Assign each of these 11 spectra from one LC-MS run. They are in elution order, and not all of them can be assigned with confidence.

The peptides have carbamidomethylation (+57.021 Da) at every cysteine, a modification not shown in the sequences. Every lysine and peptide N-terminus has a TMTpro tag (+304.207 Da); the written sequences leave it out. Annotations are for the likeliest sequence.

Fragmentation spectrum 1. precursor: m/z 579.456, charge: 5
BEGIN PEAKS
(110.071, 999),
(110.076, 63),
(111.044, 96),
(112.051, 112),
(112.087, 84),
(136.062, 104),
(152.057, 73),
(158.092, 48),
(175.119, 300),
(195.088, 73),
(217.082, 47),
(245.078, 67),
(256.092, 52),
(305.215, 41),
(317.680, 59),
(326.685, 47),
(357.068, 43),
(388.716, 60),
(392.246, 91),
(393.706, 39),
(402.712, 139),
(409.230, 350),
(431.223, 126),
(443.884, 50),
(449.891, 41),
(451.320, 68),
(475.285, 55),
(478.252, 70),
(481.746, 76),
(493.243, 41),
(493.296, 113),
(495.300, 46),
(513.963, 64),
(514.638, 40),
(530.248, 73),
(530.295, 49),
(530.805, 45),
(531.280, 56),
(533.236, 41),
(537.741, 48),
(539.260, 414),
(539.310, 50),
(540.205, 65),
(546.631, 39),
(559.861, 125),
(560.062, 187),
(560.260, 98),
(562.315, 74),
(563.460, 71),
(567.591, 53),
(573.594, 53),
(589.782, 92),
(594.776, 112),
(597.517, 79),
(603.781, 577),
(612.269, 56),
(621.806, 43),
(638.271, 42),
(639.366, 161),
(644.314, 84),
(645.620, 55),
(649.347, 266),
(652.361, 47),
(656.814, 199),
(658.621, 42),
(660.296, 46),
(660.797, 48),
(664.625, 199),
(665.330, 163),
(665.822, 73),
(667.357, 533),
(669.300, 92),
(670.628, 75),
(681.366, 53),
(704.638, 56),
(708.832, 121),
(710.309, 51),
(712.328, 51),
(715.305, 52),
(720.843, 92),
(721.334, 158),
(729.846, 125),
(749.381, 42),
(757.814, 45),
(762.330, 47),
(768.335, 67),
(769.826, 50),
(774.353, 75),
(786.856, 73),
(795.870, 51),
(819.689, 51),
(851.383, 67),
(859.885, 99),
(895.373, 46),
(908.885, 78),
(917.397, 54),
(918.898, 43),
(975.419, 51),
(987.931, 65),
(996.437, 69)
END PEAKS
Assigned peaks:
mz,ion
110.071,imm(H)
112.087,imm(R-NH3)
158.092,y1-NH3
175.119,y1
195.088,internal HG
217.082,internal TD
245.078,internal DE
305.215,tag ion
317.680,y5-H3PO4++
392.246,b1
393.706,b5-H2O++
402.712,b5++
409.230,y3
431.223,b6++
475.285,b2-H2O
478.252,y4-H3PO4
481.746,b7++
493.296,b2
539.260,b8++
559.861,precursor-H3PO4^5
560.062,precursor-H3PO4^5 isotope
560.260,precursor-H3PO4^5 2nd isotope
562.315,b3-H2O
594.776,b9-H2O++
603.781,b9++
621.806,y10-H3PO4++
639.366,a4
649.347,b4-H2O
660.296,b10-H2O++
660.797,b10-H2O++ isotope
665.330,y11-H3PO4++
667.357,b4
669.300,b10++
715.305,y5-NH3
729.846,y12-H3PO4++
749.381,y6-H3PO4
768.335,b12-H2O++
769.826,y12-H2O++
859.885,y14-H3PO4++
917.397,y15-H3PO4++
996.437,y17-H3PO4++
Suggested sequence: STSSHGTDEMESSSYRDRS[Phospho]PHR [85%]
Elemental formula: C106[13C]7H179N36[15N]2O47PS
Species: Homo sapiens
Residues the ladder does not order: E11-S19, P20-H21

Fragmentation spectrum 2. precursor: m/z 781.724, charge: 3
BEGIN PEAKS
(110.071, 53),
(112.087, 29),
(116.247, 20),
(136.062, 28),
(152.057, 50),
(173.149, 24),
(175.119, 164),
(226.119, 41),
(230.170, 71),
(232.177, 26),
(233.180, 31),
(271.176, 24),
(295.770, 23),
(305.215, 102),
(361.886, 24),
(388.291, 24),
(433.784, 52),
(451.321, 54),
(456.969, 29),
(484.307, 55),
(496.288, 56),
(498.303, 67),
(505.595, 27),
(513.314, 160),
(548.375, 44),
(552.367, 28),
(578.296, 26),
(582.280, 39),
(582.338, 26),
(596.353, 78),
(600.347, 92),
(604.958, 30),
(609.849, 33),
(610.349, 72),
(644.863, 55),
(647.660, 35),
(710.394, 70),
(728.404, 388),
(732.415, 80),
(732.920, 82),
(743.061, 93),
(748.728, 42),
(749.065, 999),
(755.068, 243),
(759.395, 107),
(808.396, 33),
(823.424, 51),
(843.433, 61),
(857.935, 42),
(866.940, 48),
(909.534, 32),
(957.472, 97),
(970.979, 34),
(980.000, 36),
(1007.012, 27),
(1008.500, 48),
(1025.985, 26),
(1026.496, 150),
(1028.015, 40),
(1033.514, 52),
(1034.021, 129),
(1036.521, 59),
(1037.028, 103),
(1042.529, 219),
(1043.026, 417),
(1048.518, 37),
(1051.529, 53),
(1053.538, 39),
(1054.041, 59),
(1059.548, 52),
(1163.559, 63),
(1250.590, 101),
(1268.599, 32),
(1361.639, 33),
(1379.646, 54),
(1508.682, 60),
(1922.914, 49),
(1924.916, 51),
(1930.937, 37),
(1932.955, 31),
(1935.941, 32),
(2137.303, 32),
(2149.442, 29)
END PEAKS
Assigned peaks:
mz,ion
110.071,imm(H)
112.087,imm(R-NH3)
175.119,y1
226.119,internal PQ
271.176,y2-NH3
305.215,tag ion
433.784,b2++
496.288,y4-NH3
498.303,b3++
513.314,y4
582.280,y10-H3PO4++
582.338,y5-H2O
600.347,y5
610.349,b5++
644.863,b6-H3PO4++
710.394,y6-H2O
728.404,y6
749.065,precursor-H3PO4+++
759.395,b8-H3PO4++
823.424,b9-H3PO4++
843.433,y7
866.940,b10-H3PO4++
957.472,y8
1026.496,y9-H3PO4
1163.559,y10-H3PO4
1250.590,y11-H3PO4
1508.682,y13-H3PO4
Suggested sequence: KEESHS[Phospho]NDQSPQIR [99%]
Elemental formula: C82[13C]14H158N25[15N]4O36P
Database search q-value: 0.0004
Species: Homo sapiens
Residues the ladder does not order: K1-E2, S4-H5, P11-I13

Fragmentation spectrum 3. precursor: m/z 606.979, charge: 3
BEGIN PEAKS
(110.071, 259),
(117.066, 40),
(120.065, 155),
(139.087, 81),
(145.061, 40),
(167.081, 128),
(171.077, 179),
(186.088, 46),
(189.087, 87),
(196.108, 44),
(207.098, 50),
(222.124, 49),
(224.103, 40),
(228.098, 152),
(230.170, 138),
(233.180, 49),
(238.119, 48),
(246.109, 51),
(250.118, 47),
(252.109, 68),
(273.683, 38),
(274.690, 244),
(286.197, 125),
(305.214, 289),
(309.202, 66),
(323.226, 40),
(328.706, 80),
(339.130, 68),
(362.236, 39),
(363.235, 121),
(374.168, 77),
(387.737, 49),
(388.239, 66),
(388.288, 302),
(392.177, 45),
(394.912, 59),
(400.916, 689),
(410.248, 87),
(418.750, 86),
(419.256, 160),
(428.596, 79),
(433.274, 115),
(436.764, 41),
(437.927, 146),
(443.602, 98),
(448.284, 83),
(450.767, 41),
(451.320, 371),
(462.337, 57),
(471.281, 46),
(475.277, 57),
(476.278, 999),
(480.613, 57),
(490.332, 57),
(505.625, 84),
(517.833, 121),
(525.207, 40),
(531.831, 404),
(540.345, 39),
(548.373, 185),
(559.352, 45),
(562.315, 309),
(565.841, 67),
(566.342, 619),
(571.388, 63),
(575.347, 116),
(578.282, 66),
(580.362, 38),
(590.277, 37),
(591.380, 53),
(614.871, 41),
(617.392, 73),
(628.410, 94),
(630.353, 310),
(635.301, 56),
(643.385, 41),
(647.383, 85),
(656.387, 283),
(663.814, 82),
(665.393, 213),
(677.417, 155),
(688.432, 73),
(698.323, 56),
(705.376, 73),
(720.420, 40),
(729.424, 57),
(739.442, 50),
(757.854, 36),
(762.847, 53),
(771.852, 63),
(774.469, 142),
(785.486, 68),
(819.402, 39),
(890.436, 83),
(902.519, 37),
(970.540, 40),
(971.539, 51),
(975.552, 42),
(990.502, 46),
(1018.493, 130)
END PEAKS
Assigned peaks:
mz,ion
120.065,y1
189.087,y2-H2O
207.098,y2
246.109,y3-H2O
305.214,tag ion
362.236,b1
374.168,y4-H2O
392.177,y4
419.256,b2
448.284,a3
476.278,b3
531.831,b6++
566.342,b7-H3PO4++
590.277,y6
614.871,b8-H3PO4++
630.353,b5
663.814,y10-NH3++
665.393,b9-H3PO4++
705.376,b9-H2O++
729.424,b10-H3PO4++
Suggested sequence: GGGPGKS[Phospho]PTQGST [99%]
Elemental formula: C61[13C]14H126N17[15N]4O28P
Species: Homo sapiens
Residues the ladder does not order: P4-G5, P8-T9, Q10-G11

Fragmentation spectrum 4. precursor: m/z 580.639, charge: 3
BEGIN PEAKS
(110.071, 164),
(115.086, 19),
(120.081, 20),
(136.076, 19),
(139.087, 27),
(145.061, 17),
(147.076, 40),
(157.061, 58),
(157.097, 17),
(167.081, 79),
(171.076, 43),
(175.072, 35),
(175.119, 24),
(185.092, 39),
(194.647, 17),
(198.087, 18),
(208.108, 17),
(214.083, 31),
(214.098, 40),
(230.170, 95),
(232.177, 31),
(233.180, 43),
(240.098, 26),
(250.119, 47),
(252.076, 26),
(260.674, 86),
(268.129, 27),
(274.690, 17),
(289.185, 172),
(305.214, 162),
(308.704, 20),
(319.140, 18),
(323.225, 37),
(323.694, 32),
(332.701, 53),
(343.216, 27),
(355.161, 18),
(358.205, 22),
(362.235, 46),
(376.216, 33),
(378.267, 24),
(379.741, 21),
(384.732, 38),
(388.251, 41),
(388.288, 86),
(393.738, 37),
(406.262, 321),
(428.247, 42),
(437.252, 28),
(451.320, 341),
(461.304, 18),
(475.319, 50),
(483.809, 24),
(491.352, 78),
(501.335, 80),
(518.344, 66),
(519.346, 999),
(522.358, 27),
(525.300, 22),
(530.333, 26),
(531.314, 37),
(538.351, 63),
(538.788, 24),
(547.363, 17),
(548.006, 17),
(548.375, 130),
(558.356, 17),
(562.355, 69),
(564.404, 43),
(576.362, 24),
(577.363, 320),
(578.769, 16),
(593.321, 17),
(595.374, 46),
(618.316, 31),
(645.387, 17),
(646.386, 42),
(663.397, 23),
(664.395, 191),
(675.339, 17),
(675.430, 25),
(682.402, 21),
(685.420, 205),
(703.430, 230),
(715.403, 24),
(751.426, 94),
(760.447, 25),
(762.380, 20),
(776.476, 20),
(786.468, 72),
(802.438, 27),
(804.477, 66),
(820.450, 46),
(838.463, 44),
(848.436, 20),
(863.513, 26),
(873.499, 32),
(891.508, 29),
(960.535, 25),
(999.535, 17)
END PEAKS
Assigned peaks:
mz,ion
145.061,internal SG
147.076,internal SS-CO
157.061,internal SS-H2O
157.097,internal PS-CO
167.081,internal PS-H2O
175.072,internal SS
185.092,internal PS
260.674,y2-H3PO4++
289.185,y3-H3PO4++
305.214,tag ion
332.701,y4-H3PO4++
376.216,y5-H3PO4++
378.267,a1
406.262,b1
451.320,y1
491.352,a2
501.335,b2-H2O
519.346,b2
577.363,y3-H3PO4
618.316,y2
664.395,y4-H3PO4
675.339,y3
685.420,b4-H2O
703.430,b4
751.426,y5-H3PO4
786.468,b5-H2O
804.477,b5
838.463,y6-H3PO4
863.513,a6
873.499,b6-H2O
891.508,b6
960.535,b7-H2O
Suggested sequence: TLPSTSSSGS[Phospho]K [70%]; else TLPSTSSS[Phospho]GSK [25%]; else TLPSTSS[Phospho]SGSK [5%]
Species: Homo sapiens

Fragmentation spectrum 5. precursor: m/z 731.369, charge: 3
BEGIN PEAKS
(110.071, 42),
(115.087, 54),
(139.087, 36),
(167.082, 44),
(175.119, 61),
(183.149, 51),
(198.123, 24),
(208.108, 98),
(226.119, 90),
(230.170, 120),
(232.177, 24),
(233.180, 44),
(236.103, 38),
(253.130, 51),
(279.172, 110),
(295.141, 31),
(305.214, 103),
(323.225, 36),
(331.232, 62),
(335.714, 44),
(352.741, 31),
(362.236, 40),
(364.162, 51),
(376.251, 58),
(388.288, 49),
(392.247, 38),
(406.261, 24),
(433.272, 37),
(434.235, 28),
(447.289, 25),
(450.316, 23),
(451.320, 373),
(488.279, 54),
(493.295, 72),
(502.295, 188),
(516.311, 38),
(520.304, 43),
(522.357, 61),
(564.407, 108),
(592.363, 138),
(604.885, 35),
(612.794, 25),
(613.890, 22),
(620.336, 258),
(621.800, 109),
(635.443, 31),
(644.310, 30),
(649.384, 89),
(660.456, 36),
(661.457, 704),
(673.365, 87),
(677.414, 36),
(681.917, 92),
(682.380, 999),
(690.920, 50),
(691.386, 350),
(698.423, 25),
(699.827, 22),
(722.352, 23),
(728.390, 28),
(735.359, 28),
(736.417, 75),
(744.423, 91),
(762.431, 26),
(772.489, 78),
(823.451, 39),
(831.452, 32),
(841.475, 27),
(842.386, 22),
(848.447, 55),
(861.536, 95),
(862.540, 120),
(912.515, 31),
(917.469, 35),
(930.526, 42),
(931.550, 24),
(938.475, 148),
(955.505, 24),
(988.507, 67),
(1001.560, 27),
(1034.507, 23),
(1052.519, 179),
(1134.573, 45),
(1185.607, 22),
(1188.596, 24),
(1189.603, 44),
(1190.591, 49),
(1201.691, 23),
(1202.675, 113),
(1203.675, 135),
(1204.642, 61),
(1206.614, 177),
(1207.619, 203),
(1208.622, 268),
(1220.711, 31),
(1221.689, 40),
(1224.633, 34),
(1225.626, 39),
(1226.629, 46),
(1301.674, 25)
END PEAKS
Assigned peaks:
mz,ion
305.214,tag ion
331.232,y3++
392.247,b1
451.320,y1
493.295,b2
564.407,y2
592.363,b3
649.384,b4
661.457,y3
736.417,b5
772.489,y4-NH3
823.451,b6
938.475,b7
1034.507,b8-H2O
1052.519,b8
Suggested sequence: STVGSSDNSS[Phospho]PQPLK [80%]; else STVGSSDNS[Phospho]SPQPLK [10%]
Species: Homo sapiens

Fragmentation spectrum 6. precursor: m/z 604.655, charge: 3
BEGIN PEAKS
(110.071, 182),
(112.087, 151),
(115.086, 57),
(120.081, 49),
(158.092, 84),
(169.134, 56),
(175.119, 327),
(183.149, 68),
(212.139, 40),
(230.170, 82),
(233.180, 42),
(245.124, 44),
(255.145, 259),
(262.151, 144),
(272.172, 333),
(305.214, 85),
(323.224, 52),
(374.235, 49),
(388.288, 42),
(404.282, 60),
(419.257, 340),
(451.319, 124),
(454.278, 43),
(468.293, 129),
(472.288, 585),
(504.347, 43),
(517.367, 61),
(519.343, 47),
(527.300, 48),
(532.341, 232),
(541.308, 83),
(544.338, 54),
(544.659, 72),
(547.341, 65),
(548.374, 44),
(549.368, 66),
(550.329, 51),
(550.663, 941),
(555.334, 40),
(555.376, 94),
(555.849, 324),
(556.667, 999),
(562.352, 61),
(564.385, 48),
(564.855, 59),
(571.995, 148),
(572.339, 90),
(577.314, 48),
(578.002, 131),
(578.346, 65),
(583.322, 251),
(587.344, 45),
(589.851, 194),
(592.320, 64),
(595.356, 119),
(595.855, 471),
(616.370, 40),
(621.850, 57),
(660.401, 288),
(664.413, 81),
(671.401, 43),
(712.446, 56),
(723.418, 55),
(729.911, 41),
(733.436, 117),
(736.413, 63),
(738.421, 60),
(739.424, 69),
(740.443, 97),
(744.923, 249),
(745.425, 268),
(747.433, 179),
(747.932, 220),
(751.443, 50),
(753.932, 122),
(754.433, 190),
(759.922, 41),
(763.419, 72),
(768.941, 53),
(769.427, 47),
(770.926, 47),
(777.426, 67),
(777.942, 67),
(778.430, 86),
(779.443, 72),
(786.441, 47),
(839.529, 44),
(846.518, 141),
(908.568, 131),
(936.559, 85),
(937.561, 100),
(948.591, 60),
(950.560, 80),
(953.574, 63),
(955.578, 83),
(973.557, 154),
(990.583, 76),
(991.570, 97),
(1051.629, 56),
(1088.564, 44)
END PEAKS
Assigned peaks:
mz,ion
112.087,imm(R-NH3)
158.092,y1-NH3
175.119,y1
245.124,y2-NH3
262.151,y2
305.214,tag ion
419.257,b1
454.278,y4-H2O
472.288,y4
504.347,a2
532.341,b2
541.308,y5-H3PO4
571.995,precursor-H3PO4+++
583.322,precursor-CH4SO+++
587.344,b7++
621.850,b8-H3PO4++
660.401,b3
953.574,b6-CH4SO
1088.564,y9-CH4SO
Suggested sequence: NLQPLM[Oxidation]RS[Phospho]PISR [99%]
Elemental formula: C68[13C]7H132N21[15N]2O24PS
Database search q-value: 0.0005
Species: Homo sapiens
Residues the ladder does not order: P4-R7, P9-I10

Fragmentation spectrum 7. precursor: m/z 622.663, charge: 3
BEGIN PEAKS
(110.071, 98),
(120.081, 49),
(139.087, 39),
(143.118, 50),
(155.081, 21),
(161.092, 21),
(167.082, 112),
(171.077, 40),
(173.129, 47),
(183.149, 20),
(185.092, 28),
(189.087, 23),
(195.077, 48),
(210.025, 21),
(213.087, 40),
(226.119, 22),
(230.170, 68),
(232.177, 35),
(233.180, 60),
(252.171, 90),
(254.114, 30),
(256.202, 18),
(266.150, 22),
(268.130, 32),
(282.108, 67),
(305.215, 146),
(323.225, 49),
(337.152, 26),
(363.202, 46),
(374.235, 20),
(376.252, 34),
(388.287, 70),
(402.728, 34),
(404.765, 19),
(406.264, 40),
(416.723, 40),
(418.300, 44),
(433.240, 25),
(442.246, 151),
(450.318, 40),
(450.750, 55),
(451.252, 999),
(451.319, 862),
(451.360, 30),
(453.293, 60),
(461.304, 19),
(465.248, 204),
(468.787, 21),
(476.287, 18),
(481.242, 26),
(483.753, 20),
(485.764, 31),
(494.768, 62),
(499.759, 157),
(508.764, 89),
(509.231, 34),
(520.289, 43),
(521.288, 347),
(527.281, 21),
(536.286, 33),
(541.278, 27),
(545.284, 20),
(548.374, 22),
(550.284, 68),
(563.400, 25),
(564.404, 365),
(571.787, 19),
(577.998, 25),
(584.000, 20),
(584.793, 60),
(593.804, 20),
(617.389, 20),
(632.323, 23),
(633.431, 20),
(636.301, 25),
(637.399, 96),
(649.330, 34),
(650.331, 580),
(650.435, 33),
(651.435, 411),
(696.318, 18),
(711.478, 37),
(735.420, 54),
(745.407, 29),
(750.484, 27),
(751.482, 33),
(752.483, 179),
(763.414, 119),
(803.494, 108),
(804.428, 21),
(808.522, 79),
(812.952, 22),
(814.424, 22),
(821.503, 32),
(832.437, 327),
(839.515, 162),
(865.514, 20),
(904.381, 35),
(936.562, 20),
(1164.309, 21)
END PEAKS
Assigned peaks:
mz,ion
161.092,internal ST-CO
167.082,internal PS-H2O
171.077,internal ST-H2O
185.092,internal PS
189.087,internal ST
305.215,tag ion
406.264,b1
451.319,y1
468.787,y6++
521.288,b2
564.404,y2
632.323,b3-H2O
633.431,y3-H2O
650.331,b3
651.435,y3
735.420,a4
745.407,b4-H2O
752.483,y4
763.414,b4
821.503,y5-H2O
832.437,b5-H3PO4
839.515,y5
936.562,y6
Suggested sequence: TDEIS[Phospho]PSTSLK [99%]
Elemental formula: C65[13C]14H135N14[15N]4O30P
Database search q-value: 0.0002
Species: Homo sapiens
Residues the ladder does not order: none

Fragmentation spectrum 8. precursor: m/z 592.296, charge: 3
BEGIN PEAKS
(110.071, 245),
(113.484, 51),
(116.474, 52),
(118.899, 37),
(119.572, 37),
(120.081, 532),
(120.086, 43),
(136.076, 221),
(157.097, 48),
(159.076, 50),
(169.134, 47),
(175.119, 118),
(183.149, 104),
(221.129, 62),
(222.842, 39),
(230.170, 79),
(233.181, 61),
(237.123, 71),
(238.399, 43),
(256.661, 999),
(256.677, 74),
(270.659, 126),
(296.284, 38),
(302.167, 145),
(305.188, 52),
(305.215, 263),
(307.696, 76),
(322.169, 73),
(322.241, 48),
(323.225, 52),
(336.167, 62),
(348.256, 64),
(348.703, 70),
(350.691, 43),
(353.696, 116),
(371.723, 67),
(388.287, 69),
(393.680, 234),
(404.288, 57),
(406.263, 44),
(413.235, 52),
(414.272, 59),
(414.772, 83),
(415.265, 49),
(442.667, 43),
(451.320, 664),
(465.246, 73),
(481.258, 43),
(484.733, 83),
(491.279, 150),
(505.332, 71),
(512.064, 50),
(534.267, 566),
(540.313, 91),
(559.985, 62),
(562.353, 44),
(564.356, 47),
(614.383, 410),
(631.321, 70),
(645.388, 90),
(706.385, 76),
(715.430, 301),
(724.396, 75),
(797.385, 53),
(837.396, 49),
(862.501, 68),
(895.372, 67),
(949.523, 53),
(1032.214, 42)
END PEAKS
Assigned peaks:
mz,ion
120.081,imm(F)
136.076,imm(Y)
305.215,tag ion
307.696,y2++
451.320,y1
465.246,b1
534.267,b2-H3PO4
614.383,y2
631.321,b3-H3PO4
715.430,y3
862.501,y4
895.372,b5-H2O
Suggested sequence: CS[Phospho]PPSFTYK [99%]
Elemental formula: C65[13C]14H122N13[15N]4O24PS
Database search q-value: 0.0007
Species: Homo sapiens
Residues the ladder does not order: S2-S5

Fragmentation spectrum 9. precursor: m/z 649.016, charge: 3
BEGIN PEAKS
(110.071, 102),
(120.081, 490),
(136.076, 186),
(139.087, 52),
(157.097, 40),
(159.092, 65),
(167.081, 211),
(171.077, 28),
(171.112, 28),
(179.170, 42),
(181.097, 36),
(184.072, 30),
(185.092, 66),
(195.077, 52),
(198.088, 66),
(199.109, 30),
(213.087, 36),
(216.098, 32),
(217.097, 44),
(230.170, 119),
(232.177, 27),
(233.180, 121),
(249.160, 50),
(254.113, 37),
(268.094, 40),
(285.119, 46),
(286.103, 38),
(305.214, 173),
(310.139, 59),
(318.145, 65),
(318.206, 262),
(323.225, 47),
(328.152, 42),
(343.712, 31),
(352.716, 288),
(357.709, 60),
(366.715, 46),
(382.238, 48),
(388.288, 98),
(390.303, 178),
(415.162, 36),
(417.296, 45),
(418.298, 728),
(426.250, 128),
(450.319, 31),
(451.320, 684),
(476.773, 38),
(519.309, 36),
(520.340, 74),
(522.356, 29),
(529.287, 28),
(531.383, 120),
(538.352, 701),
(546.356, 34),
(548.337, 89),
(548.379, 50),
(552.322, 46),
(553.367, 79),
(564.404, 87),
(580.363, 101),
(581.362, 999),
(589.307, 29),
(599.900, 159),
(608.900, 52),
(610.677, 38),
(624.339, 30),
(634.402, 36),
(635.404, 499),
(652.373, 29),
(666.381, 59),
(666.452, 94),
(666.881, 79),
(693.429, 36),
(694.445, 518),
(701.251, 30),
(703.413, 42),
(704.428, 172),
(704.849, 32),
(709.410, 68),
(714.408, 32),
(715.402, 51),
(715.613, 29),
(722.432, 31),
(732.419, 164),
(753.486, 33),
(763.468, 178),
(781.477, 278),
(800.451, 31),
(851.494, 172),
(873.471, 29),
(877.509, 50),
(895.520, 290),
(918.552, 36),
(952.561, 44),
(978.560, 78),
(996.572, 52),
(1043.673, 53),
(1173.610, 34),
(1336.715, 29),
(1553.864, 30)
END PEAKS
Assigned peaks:
mz,ion
120.081,imm(F)
136.076,imm(Y)
157.097,internal PS-CO
167.081,internal PS-H2O
185.092,internal PS
198.088,internal NT-H2O
216.098,internal NT
305.214,tag ion
318.206,y3++
352.716,y4-H3PO4++
390.303,a1
418.298,b1
426.250,y5-H3PO4++
451.320,y1
476.773,y6-H3PO4++
520.340,y2-H2O
538.352,y2
553.367,a2
581.362,b2
635.404,y3
666.452,a3
694.445,b3
704.428,y4-H3PO4
753.486,a4
763.468,b4-H2O
781.477,b4
851.494,y5-H3PO4
877.509,b5-H2O
895.520,b5
978.560,b6-H2O
996.572,b6
Suggested sequence: IYISNTFS[Phospho]PSK [99%]
Elemental formula: C74[13C]14H140N15[15N]4O27P
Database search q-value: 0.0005
Species: Homo sapiens
Residues the ladder does not order: F7-S8

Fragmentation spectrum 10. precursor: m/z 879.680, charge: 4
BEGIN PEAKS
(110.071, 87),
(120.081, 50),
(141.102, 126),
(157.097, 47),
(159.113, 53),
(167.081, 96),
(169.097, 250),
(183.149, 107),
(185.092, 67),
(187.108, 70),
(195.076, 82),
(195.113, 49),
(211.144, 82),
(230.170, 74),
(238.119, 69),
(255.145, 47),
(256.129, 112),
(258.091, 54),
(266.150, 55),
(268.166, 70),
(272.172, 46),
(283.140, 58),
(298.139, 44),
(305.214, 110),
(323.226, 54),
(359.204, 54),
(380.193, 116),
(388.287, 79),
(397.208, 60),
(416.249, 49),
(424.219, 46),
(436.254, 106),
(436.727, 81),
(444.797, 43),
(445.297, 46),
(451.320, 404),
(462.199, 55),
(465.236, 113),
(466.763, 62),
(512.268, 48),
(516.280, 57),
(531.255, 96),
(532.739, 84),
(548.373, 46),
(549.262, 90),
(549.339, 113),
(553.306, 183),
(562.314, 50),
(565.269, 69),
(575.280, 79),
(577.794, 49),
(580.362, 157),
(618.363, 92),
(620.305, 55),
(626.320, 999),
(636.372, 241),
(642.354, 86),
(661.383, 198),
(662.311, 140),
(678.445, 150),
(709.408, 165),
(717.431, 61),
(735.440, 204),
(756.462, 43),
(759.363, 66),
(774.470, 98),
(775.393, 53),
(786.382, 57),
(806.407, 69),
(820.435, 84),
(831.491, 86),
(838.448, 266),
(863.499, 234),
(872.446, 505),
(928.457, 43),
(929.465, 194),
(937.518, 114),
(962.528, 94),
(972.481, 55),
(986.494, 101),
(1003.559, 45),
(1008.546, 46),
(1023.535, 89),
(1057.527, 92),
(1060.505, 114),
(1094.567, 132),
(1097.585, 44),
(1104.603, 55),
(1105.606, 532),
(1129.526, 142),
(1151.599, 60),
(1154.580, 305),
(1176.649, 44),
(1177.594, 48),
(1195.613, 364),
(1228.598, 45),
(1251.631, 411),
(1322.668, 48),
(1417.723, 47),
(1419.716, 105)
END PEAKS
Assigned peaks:
mz,ion
141.102,internal PA-CO
157.097,internal SP-CO
159.113,internal SV-CO
167.081,internal SP-H2O
169.097,internal PA
183.149,internal PL-CO
185.092,internal SP
187.108,internal SV
195.113,internal PP
211.144,internal PL
238.119,internal SPA-H2O
255.145,y2-NH3
256.129,internal SPA
266.150,internal PAP
272.172,y2
283.140,internal PAN
305.214,tag ion
359.204,y3
380.193,internal PPAN
424.219,internal PASPA
436.254,b1
436.727,y8++
549.339,b2
575.280,y5
577.794,y11++
618.363,b3-H2O
626.320,y12++
636.372,b3
662.311,y6
717.431,b4-H2O
735.440,b4
775.393,y7
863.499,b5
872.446,y8
986.494,y9
1023.535,b6
1057.527,y10
1094.567,b7
1154.580,y11
1177.594,b8-H2O
1195.613,b8
1251.631,y12
1322.668,y13
1419.716,y14
Suggested sequence: MLSVQCATPS[Phospho]PPTSPASPAPPANPLSSESPR [35%]; else MLSVQCATPSPPTS[Phospho]PASPAPPANPLSSESPR [30%]; else MLSVQCATPSPPTSPAS[Phospho]PAPPANPLSSESPR [30%]
Species: Homo sapiens

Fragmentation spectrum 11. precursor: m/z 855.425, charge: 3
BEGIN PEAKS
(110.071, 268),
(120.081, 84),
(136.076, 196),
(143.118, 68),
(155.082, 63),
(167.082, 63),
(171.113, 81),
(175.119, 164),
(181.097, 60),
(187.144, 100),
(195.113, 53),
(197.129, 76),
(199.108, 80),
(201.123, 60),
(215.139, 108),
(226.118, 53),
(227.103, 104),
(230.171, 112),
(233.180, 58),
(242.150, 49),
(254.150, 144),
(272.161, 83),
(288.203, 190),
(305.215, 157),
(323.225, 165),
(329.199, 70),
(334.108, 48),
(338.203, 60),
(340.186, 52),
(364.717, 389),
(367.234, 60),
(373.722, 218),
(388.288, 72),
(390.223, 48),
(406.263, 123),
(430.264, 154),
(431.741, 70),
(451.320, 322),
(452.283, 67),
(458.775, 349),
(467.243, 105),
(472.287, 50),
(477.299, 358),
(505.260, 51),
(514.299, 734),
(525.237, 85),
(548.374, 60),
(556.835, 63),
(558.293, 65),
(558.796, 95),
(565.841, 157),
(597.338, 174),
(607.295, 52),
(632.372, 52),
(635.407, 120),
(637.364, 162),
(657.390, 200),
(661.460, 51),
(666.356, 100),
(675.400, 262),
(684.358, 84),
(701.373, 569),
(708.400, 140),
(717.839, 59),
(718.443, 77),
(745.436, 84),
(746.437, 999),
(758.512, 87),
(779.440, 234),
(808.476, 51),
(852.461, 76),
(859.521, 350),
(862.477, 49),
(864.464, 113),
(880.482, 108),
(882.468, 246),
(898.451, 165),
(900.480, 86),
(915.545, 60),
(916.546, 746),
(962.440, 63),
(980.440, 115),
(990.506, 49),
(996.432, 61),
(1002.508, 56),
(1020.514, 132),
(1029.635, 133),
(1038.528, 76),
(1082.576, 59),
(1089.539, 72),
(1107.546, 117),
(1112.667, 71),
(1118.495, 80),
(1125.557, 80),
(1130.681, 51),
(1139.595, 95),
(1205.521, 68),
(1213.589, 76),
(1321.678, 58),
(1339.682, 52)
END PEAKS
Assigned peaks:
mz,ion
175.119,y1
242.150,internal ALG
254.150,internal GIT-H2O
272.161,internal GIT
288.203,y2
305.215,tag ion
340.186,internal PEL
406.263,b1
477.299,b2
514.299,y4
525.237,y9-H3PO4++
597.338,y5-H3PO4
657.390,b4-H2O
675.400,b4
718.443,a5
746.437,b5
859.521,b6
882.468,y8-H3PO4
916.546,b7
962.440,y8-H2O
980.440,y8
1029.635,b8
1112.667,b9-H2O
1130.681,b9
Suggested sequence: TAPTALGITLSSS[Phospho]PTST[Phospho]PELR [85%]; else TAPTALGITLSS[Phospho]SPTST[Phospho]PELR [5%]
Elemental formula: C98[13C]7H181N25[15N]2O42P2
Species: Homo sapiens
Residues the ladder does not order: P3-T4, L10-S13, P14-T17, P18-E19

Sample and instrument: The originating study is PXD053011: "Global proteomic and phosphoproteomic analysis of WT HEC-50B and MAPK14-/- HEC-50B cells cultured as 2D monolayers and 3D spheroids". Sample from Homo sapiens. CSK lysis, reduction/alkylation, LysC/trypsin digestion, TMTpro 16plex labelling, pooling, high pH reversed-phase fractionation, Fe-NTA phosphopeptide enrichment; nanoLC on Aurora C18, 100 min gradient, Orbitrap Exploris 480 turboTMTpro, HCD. Experimental condition: strain: HEC-50B; material: cells; time: 12 days culture; extract: phosphopeptides (Fe-NTA enrichment); mixed conditions: wild type and MAPK14 knockout, 2D monolayer and 3D spheroid; fraction: 1. Proteolytic enzyme: trypsin. Note that the data were acquired on Orbitrap Exploris 480 with HCD fragmentation.